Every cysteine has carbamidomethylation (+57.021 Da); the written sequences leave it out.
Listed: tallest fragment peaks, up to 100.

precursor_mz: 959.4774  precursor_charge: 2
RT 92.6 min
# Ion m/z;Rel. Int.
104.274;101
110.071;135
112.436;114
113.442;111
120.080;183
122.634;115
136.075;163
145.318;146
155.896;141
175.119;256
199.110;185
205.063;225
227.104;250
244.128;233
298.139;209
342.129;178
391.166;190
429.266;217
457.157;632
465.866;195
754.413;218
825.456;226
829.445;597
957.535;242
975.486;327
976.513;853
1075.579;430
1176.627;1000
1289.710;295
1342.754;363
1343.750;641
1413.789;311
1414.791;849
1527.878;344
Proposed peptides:
1) TAPEDDITVFPDDTLLR - 90%
Modifications: none
Elemental formula: C84H132N20O31
Calculated monoisotopic mass: 1916.9367 Da
Precursor mass error: +1.8 ppm
Bond coverage: 6 of 16
Protein's organism: Toxoplasma gondii
Neutral mass: 1916.940 Da
Order not fixed by the main ion series: T1-D6, P11-L16
Peak identities: 120.080 is immonium F, 175.119 is y1, 298.139 is internal APE, 342.129 is internal PED, 457.157 is internal PEDD, 829.445 is y7, 976.513 is y8, 1075.579 is y9, 1176.627 is y10, 1289.710 is y11

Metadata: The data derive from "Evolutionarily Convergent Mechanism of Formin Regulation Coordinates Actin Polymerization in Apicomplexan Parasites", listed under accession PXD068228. Material from Toxoplasma gondii ME49 was analysed. Sample conditions: strain: ME49; extract: in-gel tryptic digest. Enzymatic digestion was performed using trypsin. Instrument: Orbitrap Eclipse.